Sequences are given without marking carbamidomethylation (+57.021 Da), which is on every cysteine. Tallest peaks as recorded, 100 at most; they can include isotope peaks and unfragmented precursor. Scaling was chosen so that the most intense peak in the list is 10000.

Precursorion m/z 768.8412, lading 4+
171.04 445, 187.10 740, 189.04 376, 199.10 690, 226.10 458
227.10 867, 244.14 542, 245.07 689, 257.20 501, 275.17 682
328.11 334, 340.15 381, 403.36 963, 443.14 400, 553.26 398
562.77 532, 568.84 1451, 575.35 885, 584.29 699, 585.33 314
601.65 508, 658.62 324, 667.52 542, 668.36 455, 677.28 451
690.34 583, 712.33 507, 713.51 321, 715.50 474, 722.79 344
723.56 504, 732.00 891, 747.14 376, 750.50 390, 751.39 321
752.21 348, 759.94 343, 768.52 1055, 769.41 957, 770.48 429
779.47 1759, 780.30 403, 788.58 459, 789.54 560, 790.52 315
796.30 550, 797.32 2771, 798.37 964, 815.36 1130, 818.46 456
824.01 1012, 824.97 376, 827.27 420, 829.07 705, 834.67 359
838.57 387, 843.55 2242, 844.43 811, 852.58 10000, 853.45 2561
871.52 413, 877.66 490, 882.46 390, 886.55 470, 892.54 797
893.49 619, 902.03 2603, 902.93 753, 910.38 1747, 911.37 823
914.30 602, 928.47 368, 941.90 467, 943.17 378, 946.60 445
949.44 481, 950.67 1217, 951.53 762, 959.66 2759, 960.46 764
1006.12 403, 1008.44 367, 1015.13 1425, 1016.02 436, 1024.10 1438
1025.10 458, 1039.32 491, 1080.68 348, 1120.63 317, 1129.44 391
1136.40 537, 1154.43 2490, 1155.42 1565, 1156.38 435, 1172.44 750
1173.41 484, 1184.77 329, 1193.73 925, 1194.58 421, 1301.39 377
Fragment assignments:
275.17  y2 +KK
403.36  y3 +K
575.35  y5 +GD
690.34  y6 +D
818.46  y7 +K
946.60  y8 +K
732.00  y12++
1008.44  y17++
815.36  b7
928.47  b8 +I
1172.44  b10 +ED
824.01  y14-H3PO4++
568.84  y15-H3PO4+++
959.66  y17-H3PO4++
1024.10  y18-H3PO4++
1193.73  y21-H3PO4++
199.10  b2-H2O
328.11  b3-H2O
443.14  b4-H2O
910.38  b8-H2O
1154.43  b10-H2O
950.67  b17-H3PO4++
1015.13  b18-H3PO4++
852.58  b22+++ or y15-H3PO4++
911.37  b8-H2O 13C
1155.42  b10-H2O 13C
1173.41  b10 13C
Possible sequences:
1. ESEDKPEIEDVGS[+79.9663]DEEEEKKDGDKKK - 99%
Formula: C122H199N32O58P; Monoisotopic mass: 3071.3344 Da; Precursor mass error: +0.4 ppm; Intensity explained: 44%; Bonds covered: 11 of 25; Protein match: Heat shock protein HSP 90-alpha (HSP90AA1, P07900); Position in protein: 251-276; Taxon: Homo sapiens

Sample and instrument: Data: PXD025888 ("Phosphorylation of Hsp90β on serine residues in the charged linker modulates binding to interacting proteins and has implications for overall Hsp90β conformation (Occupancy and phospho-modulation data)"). Organism(s): Homo sapiens. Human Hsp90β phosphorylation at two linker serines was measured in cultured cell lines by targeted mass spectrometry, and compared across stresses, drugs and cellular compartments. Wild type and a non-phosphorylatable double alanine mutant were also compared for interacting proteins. Instrument | Orbitrap Fusion. Fragment tolerance: 0.5 m/z.